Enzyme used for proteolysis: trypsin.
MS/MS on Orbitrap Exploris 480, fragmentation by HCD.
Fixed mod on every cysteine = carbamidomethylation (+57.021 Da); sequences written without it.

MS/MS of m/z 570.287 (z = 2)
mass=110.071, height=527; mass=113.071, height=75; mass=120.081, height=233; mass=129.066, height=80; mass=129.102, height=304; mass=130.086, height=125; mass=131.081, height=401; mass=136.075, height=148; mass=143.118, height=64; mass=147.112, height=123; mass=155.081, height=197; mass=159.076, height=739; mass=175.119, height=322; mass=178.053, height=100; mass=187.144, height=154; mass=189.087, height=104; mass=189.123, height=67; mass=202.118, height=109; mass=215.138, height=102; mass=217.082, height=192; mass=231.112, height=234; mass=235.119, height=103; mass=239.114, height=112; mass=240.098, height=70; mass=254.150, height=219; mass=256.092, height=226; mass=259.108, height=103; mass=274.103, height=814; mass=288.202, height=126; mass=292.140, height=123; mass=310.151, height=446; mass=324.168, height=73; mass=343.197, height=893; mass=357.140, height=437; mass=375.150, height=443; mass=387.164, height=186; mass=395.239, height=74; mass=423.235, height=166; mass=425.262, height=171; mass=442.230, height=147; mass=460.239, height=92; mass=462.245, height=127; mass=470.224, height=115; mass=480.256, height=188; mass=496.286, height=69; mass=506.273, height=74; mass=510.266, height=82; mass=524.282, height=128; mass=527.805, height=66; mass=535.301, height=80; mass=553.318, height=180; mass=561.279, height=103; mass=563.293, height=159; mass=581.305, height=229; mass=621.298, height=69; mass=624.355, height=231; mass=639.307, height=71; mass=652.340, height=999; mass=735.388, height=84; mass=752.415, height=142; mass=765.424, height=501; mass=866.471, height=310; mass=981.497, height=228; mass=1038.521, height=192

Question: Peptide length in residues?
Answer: Residue count: 12.

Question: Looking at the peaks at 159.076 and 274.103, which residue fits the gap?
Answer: The observed gap, 115.027, agrees with the residue mass of aspartate (D), 115.027.

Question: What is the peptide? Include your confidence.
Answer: TGDTIATHPGVA
Match confidence: 0.99
Not ruled out: -

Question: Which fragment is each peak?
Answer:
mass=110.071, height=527 H immonium; mass=113.071, height=75 ?; mass=120.081, height=233 ?; mass=129.066, height=80 ?; mass=129.102, height=304 ?; mass=130.086, height=125 ?; mass=131.081, height=401 a2; mass=136.075, height=148 ?; mass=143.118, height=64 ?; mass=147.112, height=123 ?; mass=155.081, height=197 internal PG; mass=159.076, height=739 b2; mass=175.119, height=322 ?; mass=178.053, height=100 ?; mass=187.144, height=154 internal TI-CO; mass=189.087, height=104 internal DT-CO; mass=189.123, height=67 y2; mass=202.118, height=109 ?; mass=215.138, height=102 internal TI; mass=217.082, height=192 internal DT; mass=231.112, height=234 ?; mass=235.119, height=103 internal HP; mass=239.114, height=112 internal TH; mass=240.098, height=70 ?; mass=254.150, height=219 internal PGV; mass=256.092, height=226 b3-H2O; mass=259.108, height=103 ?; mass=274.103, height=814 b3; mass=288.202, height=126 ?; mass=292.140, height=123 internal HPG; mass=310.151, height=446 internal ATH; mass=324.168, height=73 ?; mass=343.197, height=893 y4; mass=357.140, height=437 b4-H2O; mass=375.150, height=443 b4; mass=387.164, height=186 ?; mass=395.239, height=74 ?; mass=423.235, height=166 internal IATH; mass=425.262, height=171 ?; mass=442.230, height=147 ?; mass=460.239, height=92 ?; mass=462.245, height=127 ?; mass=470.224, height=115 b5-H2O; mass=480.256, height=188 y5; mass=496.286, height=69 ?; mass=506.273, height=74 ?; mass=510.266, height=82 ?; mass=524.282, height=128 ?; mass=527.805, height=66 ?; mass=535.301, height=80 ?; mass=553.318, height=180 ?; mass=561.279, height=103 p-H2O++; mass=563.293, height=159 y6-H2O; mass=581.305, height=229 y6; mass=621.298, height=69 ?; mass=624.355, height=231 ?; mass=639.307, height=71 ?; mass=652.340, height=999 y7; mass=735.388, height=84 ?; mass=752.415, height=142 ?; mass=765.424, height=501 y8; mass=866.471, height=310 y9; mass=981.497, height=228 y10; mass=1038.521, height=192 y11

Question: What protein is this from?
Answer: Cruciferin BnC1 (BnC1, P33523, Brassica napus), residues 174 to 185 (other genes whose proteins hold it: 8).

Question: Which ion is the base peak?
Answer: The peak at m/z 652.340 is y7: the last 7 residues (ATHPGVA), charge 1+.